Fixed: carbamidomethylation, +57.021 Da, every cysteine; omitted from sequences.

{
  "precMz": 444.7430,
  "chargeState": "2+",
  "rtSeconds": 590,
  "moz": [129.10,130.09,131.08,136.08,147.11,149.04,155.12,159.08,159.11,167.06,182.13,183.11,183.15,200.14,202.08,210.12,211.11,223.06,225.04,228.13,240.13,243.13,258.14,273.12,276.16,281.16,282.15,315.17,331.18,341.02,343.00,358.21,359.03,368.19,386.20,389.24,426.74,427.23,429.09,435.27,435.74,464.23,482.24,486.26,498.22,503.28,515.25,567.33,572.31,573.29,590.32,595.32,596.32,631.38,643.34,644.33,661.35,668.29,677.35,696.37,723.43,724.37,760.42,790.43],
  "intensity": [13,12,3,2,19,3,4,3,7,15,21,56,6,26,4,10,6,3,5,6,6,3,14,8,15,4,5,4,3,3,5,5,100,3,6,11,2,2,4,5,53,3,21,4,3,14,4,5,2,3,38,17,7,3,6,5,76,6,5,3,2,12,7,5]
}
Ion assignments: {"y1-H2O": 129.10, "y1-NH3": 130.09, "AS-CO internal": 131.08, "y1": 147.11, "AS internal": 159.08, "a2": 200.14, "SN internal": 202.08, "b2-H2O": 210.12, "b2-NH3": 211.11, "b2": 228.13, "LE internal": 243.13, "y2-H2O": 258.14, "ASN internal": 273.12, "y2": 276.16, "b3-H2O": 281.16, "b3-NH3": 282.15, "SNL internal": 315.17, "y6++": 331.18, "a4": 358.21, "b4-H2O": 368.19, "b4": 386.20, "y3": 389.24, "precursor-H2O++": 435.74, "b5-H2O": 482.24, "y4-NH3": 486.26, "y4": 503.28, "y5-H2O": 572.31, "y5-NH3": 573.29, "y5": 590.32, "b6-H2O": 595.32, "y6-H2O": 643.34, "y6-NH3": 644.33, "y6": 661.35, "b7-H2O": 724.37, "y7": 760.42}
Potential peptides:
- QVASNLEK	99%
Modifications: none; Molecular formula: C37H65N11O14; Calculated monoisotopic mass: 887.4712 Da; Protein: Myosin-10 (MYH10, P35580); Species: Homo sapiens; Order not shown by the fragments: none

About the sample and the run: Sample: Homo sapiens. The sample: strain: PC-3; material: cells; extract: streptavidin pull-down of APEX-biotinylated proteins; silac mix: light empty-vector APEX control and heavy APEX-G3BP1. Protease: trypsin. Acquisition details: instrument Orbitrap Fusion Lumos, fragmentation HCD.